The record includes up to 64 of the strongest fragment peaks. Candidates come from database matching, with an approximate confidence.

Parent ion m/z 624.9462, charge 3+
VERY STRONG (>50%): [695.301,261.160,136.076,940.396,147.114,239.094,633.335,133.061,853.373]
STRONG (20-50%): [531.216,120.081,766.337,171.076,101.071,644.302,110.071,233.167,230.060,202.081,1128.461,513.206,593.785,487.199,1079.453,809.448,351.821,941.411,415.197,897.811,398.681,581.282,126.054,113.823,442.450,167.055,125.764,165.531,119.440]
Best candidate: QGNSGSITSTSSASSNMEK [0.90]
PTMs: none; Molecular formula: C71H121N23O34S; Calculated monoisotopic mass: 1871.8167 Da; Error: +0.0 ppm; Measured neutral mass: 1871.817 Da
Matched peaks: y6 (695.301); y9 (940.396); y1 (147.114); y8 (853.373); b6 (531.216); y7 (766.337); a1 (101.071); b7 (644.302); y11 (1128.461); b6-H2O (513.206)

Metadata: Proteolytic enzyme: trypsin. The instrument in this experiment was Q Exactive HF; ions were fragmented by HCD.